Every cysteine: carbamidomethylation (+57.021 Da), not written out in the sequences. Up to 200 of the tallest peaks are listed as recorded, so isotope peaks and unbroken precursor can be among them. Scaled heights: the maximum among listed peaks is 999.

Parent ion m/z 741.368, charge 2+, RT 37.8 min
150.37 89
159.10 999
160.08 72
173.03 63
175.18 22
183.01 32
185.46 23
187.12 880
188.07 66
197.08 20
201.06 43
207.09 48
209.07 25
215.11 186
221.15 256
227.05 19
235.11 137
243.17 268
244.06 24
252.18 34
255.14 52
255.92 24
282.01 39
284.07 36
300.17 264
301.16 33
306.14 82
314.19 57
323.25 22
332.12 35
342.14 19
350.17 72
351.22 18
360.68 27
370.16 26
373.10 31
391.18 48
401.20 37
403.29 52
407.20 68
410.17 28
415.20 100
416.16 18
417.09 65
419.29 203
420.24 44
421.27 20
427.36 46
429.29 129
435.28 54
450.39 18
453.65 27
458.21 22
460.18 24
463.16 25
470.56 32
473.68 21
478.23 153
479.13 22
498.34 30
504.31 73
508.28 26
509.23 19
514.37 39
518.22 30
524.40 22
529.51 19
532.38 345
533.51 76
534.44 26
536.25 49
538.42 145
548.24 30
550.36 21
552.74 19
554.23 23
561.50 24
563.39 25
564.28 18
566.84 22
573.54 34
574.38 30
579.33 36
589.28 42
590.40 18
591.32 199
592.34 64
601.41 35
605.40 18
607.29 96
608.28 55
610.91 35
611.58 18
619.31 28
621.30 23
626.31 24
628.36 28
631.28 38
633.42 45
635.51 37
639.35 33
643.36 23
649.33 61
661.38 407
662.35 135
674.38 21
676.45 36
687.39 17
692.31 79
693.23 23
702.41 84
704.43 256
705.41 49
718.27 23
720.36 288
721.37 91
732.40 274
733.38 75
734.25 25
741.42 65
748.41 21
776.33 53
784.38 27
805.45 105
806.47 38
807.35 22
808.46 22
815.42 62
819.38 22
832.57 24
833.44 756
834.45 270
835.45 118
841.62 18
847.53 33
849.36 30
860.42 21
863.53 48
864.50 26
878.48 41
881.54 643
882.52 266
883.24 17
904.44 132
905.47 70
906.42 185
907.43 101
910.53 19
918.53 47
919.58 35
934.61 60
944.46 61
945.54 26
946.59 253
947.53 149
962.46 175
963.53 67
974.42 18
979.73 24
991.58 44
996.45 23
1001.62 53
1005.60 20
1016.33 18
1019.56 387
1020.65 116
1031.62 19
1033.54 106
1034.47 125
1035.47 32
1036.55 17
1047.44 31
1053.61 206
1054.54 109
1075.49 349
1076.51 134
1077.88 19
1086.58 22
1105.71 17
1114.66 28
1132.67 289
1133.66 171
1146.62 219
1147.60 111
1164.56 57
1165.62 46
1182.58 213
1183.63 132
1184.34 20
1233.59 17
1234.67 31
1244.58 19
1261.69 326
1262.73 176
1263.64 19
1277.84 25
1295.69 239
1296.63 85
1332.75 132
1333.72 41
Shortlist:
1) SVLEGDPHALIEAM (secure, 99%)
Molecular formula: C64H104N16O22S; Explained intensity: 40%; Neutral mass: 1480.721 Da; Order taken from the database: S1-V2
Labelled peaks: 221.15 is y2 +AM; 350.17 is y3 +E; 784.38 is y7; 881.54 is y8 +P; 996.45 is y9 +D; 1053.61 is y10 +G; 1182.58 is y11 +E; 1295.69 is y12 +L; 187.12 is b2 +SV; 300.17 is b3 +L; 429.29 is b4 +E; 601.41 is b6 +GD; 835.45 is b8 +PH; 906.42 is b9 +A; 1019.56 is b10 +L; 1132.67 is b11 +I; 1261.69 is b12 +E; 1332.75 is b13 +A; 863.53 is y8-H2O; 1164.56 is y11-H2O; 1001.62 is b10-H2O; 1114.66 is b11-H2O; 159.10 is a2; 732.40 is parent-H2O^2; 351.22 is y3 M+1; 864.50 is y8-H2O M+1; 882.52 is y8 M+1; 907.43 is b9 M+1; 1020.65 is b10 M+1; 1054.54 is y10 M+1; 1133.66 is b11 M+1; 1165.62 is y11-H2O M+1; 1183.63 is y11 M+1; 1262.73 is b12 M+1; 1296.63 is y12 M+1; 1333.72 is b13 M+1

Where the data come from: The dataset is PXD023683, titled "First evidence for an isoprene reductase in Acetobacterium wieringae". Sample conditions: organism: enrichment culture (Acetobacterium wieringae and Comamonas sp.); material: cells; medium: H2/bicarbonate minimal medium; treatment: isoprene; time: 10 days. The digest was prepared with trypsin. Spectra from Orbitrap Fusion Lumos, fragmentation method HCD. Expect fragment mass errors of up to 0.5 m/z.